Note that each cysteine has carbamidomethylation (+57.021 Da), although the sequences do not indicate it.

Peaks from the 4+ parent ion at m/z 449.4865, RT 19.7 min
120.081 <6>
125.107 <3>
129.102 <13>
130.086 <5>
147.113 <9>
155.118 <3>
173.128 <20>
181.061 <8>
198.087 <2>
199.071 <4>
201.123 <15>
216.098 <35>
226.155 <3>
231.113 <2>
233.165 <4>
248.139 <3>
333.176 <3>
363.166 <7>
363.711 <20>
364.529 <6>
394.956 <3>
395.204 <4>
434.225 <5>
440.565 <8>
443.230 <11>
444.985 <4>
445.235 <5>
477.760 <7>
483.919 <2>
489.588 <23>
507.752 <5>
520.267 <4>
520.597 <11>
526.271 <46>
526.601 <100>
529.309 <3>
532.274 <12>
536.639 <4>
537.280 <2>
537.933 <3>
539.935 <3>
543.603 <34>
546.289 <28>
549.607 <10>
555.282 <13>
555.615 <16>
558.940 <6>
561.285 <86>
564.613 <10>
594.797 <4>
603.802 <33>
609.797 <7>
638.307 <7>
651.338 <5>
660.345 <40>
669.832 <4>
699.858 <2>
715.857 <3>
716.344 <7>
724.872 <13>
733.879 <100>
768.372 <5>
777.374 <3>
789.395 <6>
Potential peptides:
1. LSQFIDHQRVHTGEK, 0.99
Modifications: none; Matched intensity: 58%; Bonds covered: 10 of 14; Precursor neutral mass: 1793.917 Da
Explained peaks:
  120.08 F immonium
  129.10 y1-H2O
  130.09 y1-NH3
  147.11 y1
  173.13 a2
  198.09 internal SQ-H2O
  201.12 b2
  216.10 internal SQ
  333.18 y3
  363.17 internal SQF
  364.53 y9³⁺
  395.20 internal VHTG
  434.23 y4
  440.57 y11³⁺
  444.99 parent-H2O⁴⁺
  445.24 parent-NH3⁴⁺
  477.76 y8²⁺
  489.59 y12³⁺
  532.27 y13³⁺
  537.28 y9-H2O²⁺
  546.29 y9²⁺
  561.29 y14³⁺
  594.80 y10-H2O²⁺
  603.80 y10²⁺
  651.34 y11-H2O²⁺
  660.35 y11²⁺
  724.87 y12-H2O²⁺
  733.88 y12²⁺
  789.40 y13-NH3²⁺

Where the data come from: Recorded for this sample: run type: standard. The fragments were produced by HCD. These are synthetic peptides, not a digest.